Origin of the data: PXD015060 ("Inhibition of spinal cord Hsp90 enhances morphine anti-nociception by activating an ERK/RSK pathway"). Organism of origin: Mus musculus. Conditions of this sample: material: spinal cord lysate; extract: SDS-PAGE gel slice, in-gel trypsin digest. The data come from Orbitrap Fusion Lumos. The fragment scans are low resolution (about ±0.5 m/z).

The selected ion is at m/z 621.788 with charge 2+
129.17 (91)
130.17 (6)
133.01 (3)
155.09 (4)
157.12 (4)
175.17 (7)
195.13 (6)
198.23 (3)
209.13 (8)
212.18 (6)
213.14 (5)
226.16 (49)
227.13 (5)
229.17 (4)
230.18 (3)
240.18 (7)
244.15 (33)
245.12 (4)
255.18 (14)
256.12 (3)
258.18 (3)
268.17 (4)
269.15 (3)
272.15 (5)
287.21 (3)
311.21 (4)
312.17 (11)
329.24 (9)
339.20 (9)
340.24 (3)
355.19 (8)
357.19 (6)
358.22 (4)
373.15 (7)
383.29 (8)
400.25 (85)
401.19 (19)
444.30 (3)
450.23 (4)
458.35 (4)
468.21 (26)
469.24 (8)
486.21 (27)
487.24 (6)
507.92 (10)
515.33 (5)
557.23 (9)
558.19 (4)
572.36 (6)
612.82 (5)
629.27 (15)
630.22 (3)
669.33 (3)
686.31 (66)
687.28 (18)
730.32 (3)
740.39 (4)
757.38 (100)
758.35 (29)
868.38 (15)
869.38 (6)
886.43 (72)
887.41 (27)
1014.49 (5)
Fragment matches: 757.38: y9; 400.25: y4; 886.43: y10; 686.31: y8; 758.35: y9 M+1; 887.41: y10 M+1; 486.21: b4; 468.21: b4-18; 401.19: y4 M+1; 687.28: y8 M+1; 868.38: y10-18; 629.27: y7; 255.18: y2-17; 312.17: y3-17; 507.92: y11(2+); 557.23: b5; 339.20: b3-18; 329.24: y3; 383.29: y4-17; 175.17: y1; 357.19: b3; 572.36: y6; 487.24: b4 M+1; 515.33: y5; 612.82: precursor-18(2+); 1014.49: y11; 272.15: y2; 740.39: y9-17; 157.12: y1-18; 229.17: b2; 558.19: b5 M+1; 311.21: y3-18; 669.33: y8-17; 630.22: y7 M+1
Possible peptides:
* [+42.0106]-ADKEAGGGDAGPR (99%)
Mods: acetylation on the N-terminus
Bonds covered: 11 of 12
Neutral mass: 1241.561 Da
Order not fixed by the main ion series: A1-D2